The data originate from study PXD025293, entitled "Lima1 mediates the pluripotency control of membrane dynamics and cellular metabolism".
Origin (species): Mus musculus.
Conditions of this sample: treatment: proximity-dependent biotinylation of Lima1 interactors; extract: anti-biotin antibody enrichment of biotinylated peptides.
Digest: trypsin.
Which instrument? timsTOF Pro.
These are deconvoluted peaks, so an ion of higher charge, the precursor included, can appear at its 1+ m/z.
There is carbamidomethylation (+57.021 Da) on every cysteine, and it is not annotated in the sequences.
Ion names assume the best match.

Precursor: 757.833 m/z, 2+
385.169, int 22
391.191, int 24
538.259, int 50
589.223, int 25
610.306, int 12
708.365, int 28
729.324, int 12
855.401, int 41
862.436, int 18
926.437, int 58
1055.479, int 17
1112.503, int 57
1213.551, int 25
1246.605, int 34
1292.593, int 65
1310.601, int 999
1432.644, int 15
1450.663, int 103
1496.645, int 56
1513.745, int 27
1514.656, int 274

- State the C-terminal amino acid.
  Arginine [R].

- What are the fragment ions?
  y3 +ESR 391.191; y4 +F 538.259; y6 +VA 708.365; y7 +M(ox) 855.401; y8 +A 926.437; y9 +E 1055.479; y10 +G 1112.503; y11 +T 1213.551; y12 +P 1310.601; y13^2+ +M(ox) 729.324; b6 589.223; y8-CH4SO 862.436; y12-CH4SO 1246.605; y12-H2O 1292.593; parent 1514.656; int PTGE 385.169

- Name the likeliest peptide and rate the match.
  GM(ox)PTGEAM(ox)VAFESR [confident]

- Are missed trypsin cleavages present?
  Missed cleavages: none.

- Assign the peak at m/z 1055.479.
  The peak at m/z 1055.479 comes from y9, that is, the last 9 residues (EAMVAFESR), charge 1+.